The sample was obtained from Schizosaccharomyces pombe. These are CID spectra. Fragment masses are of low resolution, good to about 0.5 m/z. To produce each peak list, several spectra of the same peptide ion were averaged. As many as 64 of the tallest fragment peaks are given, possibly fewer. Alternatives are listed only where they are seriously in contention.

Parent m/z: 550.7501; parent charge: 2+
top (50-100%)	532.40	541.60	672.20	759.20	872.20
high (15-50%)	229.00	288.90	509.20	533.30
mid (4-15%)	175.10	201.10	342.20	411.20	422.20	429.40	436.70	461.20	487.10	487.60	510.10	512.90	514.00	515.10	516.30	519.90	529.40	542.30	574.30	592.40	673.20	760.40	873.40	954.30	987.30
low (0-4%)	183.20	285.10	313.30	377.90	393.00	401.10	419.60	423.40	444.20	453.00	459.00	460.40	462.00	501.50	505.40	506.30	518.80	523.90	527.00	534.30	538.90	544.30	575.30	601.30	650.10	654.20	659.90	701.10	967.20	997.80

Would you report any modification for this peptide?
Yes, it has carbamidomethylation on C7.

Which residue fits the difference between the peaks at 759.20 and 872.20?
Delta = 113.00; match: leucine or isoleucine (L/I) (residue mass 113.08).

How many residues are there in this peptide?
A total of 9 residues.

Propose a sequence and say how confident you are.
LDLSYSC(+57.02)DK
Estimated confidence: 99%

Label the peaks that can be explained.
ion	m/z
a2	201.10
b2	229.00
b3	342.20
b4-H2O	411.20
y3	422.20
y3+i	423.40
b4	429.40
y7^2	436.70
y4	509.20
y4+i	510.10
precursor-H2O^2	541.60
b5-H2O	574.30
b5-H2O+i	575.30
b5	592.40
y5-H2O	654.20
y5	672.20
y5+i	673.20
y6	759.20
y7	872.20
b8	954.30
y8	987.30